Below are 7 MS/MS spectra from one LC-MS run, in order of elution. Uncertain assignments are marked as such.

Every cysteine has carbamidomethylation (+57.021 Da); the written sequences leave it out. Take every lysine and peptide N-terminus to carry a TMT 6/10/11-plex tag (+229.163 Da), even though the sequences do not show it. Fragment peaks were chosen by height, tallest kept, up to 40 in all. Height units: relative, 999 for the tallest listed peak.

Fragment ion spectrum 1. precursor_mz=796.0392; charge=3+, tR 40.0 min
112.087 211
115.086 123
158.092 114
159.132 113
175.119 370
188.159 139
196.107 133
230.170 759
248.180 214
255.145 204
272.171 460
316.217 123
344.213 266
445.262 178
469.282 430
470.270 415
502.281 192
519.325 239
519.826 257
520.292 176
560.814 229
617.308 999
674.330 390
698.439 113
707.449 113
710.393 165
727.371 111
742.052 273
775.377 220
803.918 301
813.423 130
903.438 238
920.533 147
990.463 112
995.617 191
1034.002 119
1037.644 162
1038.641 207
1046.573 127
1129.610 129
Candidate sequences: {"NTGN(+0.98)GT(+79.97)QSSM(+15.99)GSPLTRPTPR isolated at M+1": 0.90}
Matched intensity: 57%; Backbone bonds with an ion: 9 of 19; Residues whose order the peaks leave open: T6-S12, P13-R16, P17-T18
Annotated peaks: imm R-NH3 = 112.087, y1-NH3 = 158.092, y1 = 175.119, intact tag = 230.170, y2-NH3 = 255.145, y2 = 272.171, a1 = 316.217, b1 = 344.213, b2 = 445.262, y8++ = 469.282, y4 = 470.270, b3 = 502.281, b4 = 617.308, b5 = 674.330, y6-NH3 = 710.393, y8-NH3 = 920.533

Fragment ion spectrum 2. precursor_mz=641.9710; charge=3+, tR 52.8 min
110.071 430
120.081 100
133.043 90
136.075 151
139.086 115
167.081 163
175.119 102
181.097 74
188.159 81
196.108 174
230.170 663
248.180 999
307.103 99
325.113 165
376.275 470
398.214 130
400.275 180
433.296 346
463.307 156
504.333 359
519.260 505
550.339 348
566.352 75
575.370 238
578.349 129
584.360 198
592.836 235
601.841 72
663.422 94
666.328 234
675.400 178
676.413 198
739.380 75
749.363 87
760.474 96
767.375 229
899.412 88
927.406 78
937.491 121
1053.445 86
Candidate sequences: {"SSDFTCGS(+79.97)PTAAGK": 0.98}
Precursor error: +3.2 ppm; Matched intensity: 46%; Backbone bonds with an ion: 9 of 13; Cleavage: one end was not made by the enzyme; Residues whose order the peaks leave open: S1-D3, G7-P9
Annotated peaks: imm F = 120.081, imm C(cam) = 133.043, intact tag = 230.170, y1 = 376.275, y2 = 433.296, y3 = 504.333, b3 = 519.260, y4 = 575.370, b4 = 666.328, y5 = 676.413, a5 = 739.380, b5-H2O = 749.363, b5 = 767.375, a6 = 899.412, b6 = 927.406, b8-H3PO4 = 1053.445

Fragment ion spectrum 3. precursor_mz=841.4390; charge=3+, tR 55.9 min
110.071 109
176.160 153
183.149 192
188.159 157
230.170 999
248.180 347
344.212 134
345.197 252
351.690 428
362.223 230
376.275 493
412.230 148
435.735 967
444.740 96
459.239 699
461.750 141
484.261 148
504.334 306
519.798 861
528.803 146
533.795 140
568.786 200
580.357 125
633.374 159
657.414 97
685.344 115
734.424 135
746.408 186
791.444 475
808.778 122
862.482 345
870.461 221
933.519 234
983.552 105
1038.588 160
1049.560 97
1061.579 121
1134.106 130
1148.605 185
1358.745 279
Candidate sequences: {"NN(+0.98)S(+79.97)RVSPVPLSGAAAGTEQK": 0.80, "N(+0.98)NS(+79.97)RVSPVPLSGAAAGTEQK": 0.05}
Annotated peaks for the leading candidate: intact tag = 230.170, b1 = 344.212, y1 = 376.275, b6-H3PO4++ = 435.735, b2 = 459.239, b7-H3PO4++ = 484.261, y2 = 504.334, b8-H3PO4++ = 533.795, y3 = 633.374, y4 = 734.424, b13-H3PO4++ = 746.408, y5 = 791.444, p-H3PO4+++ = 808.778, y6 = 862.482, b6-H3PO4 = 870.461, y7 = 933.519, y18-H3PO4++ = 983.552, y9 = 1061.579, y10 = 1148.605, y12 = 1358.745

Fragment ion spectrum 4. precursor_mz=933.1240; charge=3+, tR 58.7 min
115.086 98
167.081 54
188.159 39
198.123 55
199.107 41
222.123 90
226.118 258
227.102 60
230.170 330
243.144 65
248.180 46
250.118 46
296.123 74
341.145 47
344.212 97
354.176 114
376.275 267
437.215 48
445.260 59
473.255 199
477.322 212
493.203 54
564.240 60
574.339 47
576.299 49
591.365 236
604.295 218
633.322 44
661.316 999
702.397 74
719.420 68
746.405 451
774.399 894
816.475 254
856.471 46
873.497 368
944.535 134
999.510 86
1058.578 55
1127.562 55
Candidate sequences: {"NEMGIPQQT(+79.97)TSP(+15.99)ENAGPQNTK isolated at M+1": 0.99}
Matched intensity: 87%; Backbone bonds with an ion: 15 of 20; Residues whose order the peaks leave open: P6-Q7, T9-E13
Annotated peaks: PQ-CO internal = 198.123, PQ internal = 226.118, intact tag = 230.170, b1 = 344.212, PQQ internal = 354.176, y1 = 376.275, a2 = 445.260, b2 = 473.255, y2 = 477.322, y3-NH3 = 574.339, a3 = 576.299, y3 = 591.365, b3 = 604.295, a4 = 633.322, b4 = 661.316, y4-NH3 = 702.397, y4 = 719.420, a5 = 746.405, b5 = 774.399, y5 = 816.475, y6-NH3 = 856.471, y6 = 873.497, y7 = 944.535, b7 = 999.510, y8 = 1058.578, b8 = 1127.562

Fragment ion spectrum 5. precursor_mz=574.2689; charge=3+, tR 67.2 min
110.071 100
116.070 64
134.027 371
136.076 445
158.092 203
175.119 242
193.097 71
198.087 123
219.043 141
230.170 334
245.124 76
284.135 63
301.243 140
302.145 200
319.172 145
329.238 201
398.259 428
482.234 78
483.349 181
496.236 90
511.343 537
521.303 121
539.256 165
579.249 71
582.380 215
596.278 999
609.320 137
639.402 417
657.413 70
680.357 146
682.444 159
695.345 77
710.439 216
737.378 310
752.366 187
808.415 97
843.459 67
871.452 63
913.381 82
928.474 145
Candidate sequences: {"VS(+79.97)LAGACGVGGYGSR isolated at M+1": 0.99}
Matched intensity: 77%; Backbone bonds with an ion: 13 of 14; Residues whose order the peaks leave open: G13-S14
Annotated peaks: imm Y = 136.076, y1-NH3 = 158.092, y1 = 175.119, intact tag = 230.170, y2-NH3 = 245.124, a1 = 301.243, y3-NH3 = 302.145, y3 = 319.172, b1 = 329.238, b2-H3PO4 = 398.259, y4 = 482.234, b2 = 496.236, b3-H3PO4 = 511.343, y5 = 539.256, y6-NH3 = 579.249, b4-H3PO4 = 582.380, y6 = 596.278, b3 = 609.320, b5-H3PO4 = 639.402, b4 = 680.357, y7 = 695.345, b6-H3PO4 = 710.439, b5 = 737.378, y8 = 752.366, b6 = 808.415

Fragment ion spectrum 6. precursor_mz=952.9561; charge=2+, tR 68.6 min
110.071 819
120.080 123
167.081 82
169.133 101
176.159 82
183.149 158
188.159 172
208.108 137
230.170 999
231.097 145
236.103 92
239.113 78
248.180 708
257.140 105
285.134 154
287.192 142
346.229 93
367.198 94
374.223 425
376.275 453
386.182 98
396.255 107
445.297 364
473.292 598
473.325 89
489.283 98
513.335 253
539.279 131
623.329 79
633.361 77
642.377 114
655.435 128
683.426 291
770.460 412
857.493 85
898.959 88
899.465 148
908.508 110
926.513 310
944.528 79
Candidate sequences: {"GSVPLSSSPPAT(+79.97)HFPD": 0.90, "GSVPLSSS(+79.97)PPATHFPD": 0.05}
Precursor error: +3.0 ppm; Matched intensity: 60%; Backbone bonds with an ion: 8 of 15; Cleavage: one end was not made by the enzyme; Residues whose order the peaks leave open: P4-L5, P9-F14, P15-D16
Annotated peaks for the leading candidate: imm H = 110.071, imm F = 120.080, intact tag = 230.170, y2 = 231.097, HF-CO internal = 257.140, HF internal = 285.134, b1 = 287.192, a2 = 346.229, b2 = 374.223, a3 = 445.297, b3 = 473.292, a5 = 655.435, b5 = 683.426, b6 = 770.460, b7 = 857.493, b8-H2O = 926.513, b8 = 944.528

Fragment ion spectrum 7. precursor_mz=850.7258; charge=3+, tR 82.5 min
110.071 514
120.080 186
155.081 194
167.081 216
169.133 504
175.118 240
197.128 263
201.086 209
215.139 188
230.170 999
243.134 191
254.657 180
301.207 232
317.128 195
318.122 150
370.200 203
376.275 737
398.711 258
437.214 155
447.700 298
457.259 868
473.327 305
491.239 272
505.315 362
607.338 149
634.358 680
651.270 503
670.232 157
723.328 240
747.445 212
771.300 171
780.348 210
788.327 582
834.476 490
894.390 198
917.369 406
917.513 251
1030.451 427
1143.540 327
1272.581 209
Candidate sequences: {"ASS(+79.97)PAGGGAEALELLEHCGVCR": 0.85, "AS(+79.97)SPAGGGAEALELLEHCGVCR": 0.15}
Precursor error: -2.0 ppm; Matched intensity: 56%; Backbone bonds with an ion: 12 of 21; Cleavage: one end was not made by the enzyme; Residues whose order the peaks leave open: S2-A5, A9-L12, G19-C21
Annotated peaks for the leading candidate: imm H = 110.071, y1 = 175.118, AE internal = 201.086, LE-CO internal = 215.139, intact tag = 230.170, LE internal = 243.134, b1 = 301.207, CGV internal = 317.128, y2-NH3 = 318.122, b3-H3PO4 = 457.259, y4 = 491.239, y5 = 651.270, b5 = 723.328, y6-NH3 = 771.300, b6 = 780.348, y6 = 788.327, b8 = 894.390, y7 = 917.369, y8 = 1030.451, y9 = 1143.540, y10 = 1272.581

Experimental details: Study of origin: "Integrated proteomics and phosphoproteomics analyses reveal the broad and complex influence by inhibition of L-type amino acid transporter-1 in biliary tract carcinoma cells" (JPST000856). The sample under study is from Homo sapiens. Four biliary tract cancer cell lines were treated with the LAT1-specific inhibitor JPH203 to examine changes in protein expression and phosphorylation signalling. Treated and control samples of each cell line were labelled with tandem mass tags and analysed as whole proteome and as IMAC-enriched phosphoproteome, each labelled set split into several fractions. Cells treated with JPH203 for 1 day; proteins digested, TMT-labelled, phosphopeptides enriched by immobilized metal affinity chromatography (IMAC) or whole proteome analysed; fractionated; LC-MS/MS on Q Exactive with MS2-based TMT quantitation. The peptides come from proteins digested with trypsin. Recorded on Q Exactive.